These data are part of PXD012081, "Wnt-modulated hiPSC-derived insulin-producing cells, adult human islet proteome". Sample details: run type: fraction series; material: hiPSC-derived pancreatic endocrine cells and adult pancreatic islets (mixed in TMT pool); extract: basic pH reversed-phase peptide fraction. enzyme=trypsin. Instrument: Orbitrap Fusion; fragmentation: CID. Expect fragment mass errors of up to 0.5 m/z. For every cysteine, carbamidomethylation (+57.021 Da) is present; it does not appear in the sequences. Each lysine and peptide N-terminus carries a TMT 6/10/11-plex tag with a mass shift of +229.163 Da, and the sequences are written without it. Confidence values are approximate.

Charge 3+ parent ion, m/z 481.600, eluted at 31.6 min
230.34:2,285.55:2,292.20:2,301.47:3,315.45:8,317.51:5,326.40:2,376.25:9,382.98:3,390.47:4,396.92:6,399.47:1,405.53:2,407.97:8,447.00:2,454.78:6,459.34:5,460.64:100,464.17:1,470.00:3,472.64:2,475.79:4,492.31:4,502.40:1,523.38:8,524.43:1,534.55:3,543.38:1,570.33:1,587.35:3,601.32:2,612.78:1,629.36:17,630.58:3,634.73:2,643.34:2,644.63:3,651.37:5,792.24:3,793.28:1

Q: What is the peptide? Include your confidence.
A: VYHYQM[+15.9949]K
Probability: 99%
Close rivals: none close

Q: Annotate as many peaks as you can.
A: 376.25 -> y1 | 523.38 -> y2 | 651.37 -> y3 | 407.97 -> y4++ | 492.31 -> b2 | 629.36 -> b3 | 396.92 -> b4++ | 460.64 -> b5++ | 524.43 -> y2 isotope

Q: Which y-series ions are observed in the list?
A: y1, y2, y3 and y4.

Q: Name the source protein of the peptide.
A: Endothelial lipase (LIPG, Q9Y5X9), residues 346 to 352.

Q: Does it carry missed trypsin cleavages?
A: Count: 0.